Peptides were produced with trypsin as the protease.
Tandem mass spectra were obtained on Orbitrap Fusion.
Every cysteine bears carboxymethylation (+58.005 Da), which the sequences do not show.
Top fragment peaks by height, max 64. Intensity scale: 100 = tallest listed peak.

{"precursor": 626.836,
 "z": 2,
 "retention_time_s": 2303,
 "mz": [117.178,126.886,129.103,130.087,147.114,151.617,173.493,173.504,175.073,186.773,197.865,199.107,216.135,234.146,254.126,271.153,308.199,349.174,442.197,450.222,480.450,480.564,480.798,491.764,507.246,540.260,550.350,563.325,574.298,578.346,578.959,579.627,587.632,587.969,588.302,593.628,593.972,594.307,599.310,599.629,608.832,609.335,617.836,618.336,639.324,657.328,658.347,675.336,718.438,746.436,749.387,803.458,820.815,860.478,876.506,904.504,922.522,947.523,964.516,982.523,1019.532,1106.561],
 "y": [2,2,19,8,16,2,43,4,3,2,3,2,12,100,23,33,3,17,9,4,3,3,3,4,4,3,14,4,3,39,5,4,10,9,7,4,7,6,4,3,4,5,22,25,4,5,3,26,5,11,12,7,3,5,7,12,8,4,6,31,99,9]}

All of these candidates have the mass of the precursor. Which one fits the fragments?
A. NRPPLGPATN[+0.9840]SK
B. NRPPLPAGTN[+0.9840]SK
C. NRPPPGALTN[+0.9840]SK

B (NRPPLPAGTN[+0.9840]SK). Per candidate, the matched b and y ions number 13 for A, 15 for B and 11 for C.

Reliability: high
Annotated peaks:
129.103  y1-H2O
130.087  y1-NH3
147.114  y1
216.135  y2-H2O
234.146  y2
254.126  b2-NH3
271.153  b2
308.199  int. PPL
349.174  y3
442.197  int. PAGTN[+0.9840]
450.222  y4
491.764  y10 2+
507.246  y5
550.350  a5
578.346  b5
617.836  prec-H2O 2+
618.336  prec-H2O 2+ isotope
657.328  y7-H2O
675.336  y7
718.438  a7
746.436  b7
803.458  b8
876.506  a9
904.504  b9
964.516  y10-H2O
982.523  y10
1019.532  b10
1106.561  b11